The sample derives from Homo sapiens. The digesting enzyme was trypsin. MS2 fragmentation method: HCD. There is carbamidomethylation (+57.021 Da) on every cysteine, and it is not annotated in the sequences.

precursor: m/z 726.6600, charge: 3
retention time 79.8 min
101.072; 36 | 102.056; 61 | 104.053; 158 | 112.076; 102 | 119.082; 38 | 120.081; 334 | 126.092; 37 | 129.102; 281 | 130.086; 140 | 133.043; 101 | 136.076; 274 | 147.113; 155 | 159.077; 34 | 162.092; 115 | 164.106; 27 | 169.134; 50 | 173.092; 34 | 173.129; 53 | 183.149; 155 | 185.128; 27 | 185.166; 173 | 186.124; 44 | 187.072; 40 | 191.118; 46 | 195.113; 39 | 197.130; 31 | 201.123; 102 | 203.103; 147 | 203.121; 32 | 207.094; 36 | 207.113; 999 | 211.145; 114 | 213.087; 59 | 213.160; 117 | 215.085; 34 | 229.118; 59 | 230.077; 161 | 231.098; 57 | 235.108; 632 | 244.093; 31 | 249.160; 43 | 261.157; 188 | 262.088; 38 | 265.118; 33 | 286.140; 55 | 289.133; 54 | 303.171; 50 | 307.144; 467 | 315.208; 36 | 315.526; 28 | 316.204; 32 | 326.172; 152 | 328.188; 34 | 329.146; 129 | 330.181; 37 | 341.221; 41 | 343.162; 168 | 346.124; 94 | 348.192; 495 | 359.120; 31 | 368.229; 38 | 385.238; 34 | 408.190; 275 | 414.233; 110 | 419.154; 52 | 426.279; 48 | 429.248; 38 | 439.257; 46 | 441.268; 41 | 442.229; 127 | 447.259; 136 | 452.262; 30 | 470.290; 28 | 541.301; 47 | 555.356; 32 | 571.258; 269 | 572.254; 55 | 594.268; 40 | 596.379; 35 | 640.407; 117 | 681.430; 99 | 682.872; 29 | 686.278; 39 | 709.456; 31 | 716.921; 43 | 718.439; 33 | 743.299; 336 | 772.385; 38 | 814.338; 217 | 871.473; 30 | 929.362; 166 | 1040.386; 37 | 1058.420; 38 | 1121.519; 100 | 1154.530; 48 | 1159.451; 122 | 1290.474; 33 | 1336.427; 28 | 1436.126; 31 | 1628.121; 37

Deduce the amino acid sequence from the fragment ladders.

The precursor has m/z 726.6600 and charge 3+, which gives a neutral mass of 2176.958 Da.

y series | from C-terminus | start H2O + H+ (19.018):
y1 147.113: +128.095 = K
y2 307.144: +160.031 = C(+57.02)
y3 408.190: +101.046 = T
y4 571.258: +163.068 = Y
y5 686.278: +115.020 = D
y6 743.299: +57.021 = G
y7 814.338: +71.039 = A
y8 929.362: +115.024 = D
y9 1058.420: +129.058 = E
y10 1159.451: +101.031 = T
y11 1290.474: +131.023 = M
Taking the last y ion from MH+ leaves 887.49 = an unassigned stretch

b series, read from the N-terminus, starting from a proton (1.007):
b2 235.108: +234.101 = perhaps A + Y, or F + S, or H + P (order unknown)
b3 348.192: +113.084 = L/I
b4 447.259: +99.067 = V

Given the precursor mass, the b ion at 447.259 and the y ion at 1290.474 break bonds that are 441.24 apart: an unassigned stretch

So far the sequence reads <234.101>LV<441.24>MTEDAGDYTCK, with masses in place of the unread parts. Each L may be isoleucine.

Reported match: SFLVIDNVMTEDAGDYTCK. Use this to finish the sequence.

- SF: calculated 234.100, observed 234.101
- IDNV: calculated 441.222, observed 441.24
Calculated mass 2176.966 Da; observed 2176.958 Da.

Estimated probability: 99%
Identified fragments:
ion	m/z
y1	147.113
y2	307.144
y3	408.190
y4	571.258
y5	686.278
y6	743.299
y7	814.338
y8	929.362
y9	1058.420
y10	1159.451
y11	1290.474
b2	235.108
b3	348.192
b4	447.259
y1-H2O	129.102
y1-NH3	130.086
y2-H2O	289.133
y9-H2O	1040.386
b3-H2O	330.181
b4-H2O	429.248
b7-NH3	772.385
a2	207.113
DA-CO internal	159.077
LV-CO internal	185.166
DA internal	187.072
ID-CO internal	201.123
TE-CO internal	203.103
TE-H2O internal	213.087
LV internal	213.160
ID internal	229.118
DN internal	230.077
TE internal	231.098
DAG internal	244.093
FL internal	261.157
YT internal	265.118
VID internal	328.188
DNV internal	329.146
IDN internal	343.162
TED internal	346.124
DAGD internal	359.120
LVID internal	441.268
VIDN internal	442.229
imm. E	102.056
imm. M	104.053
imm. F	120.081
imm. C(cam)	133.043
imm. Y	136.076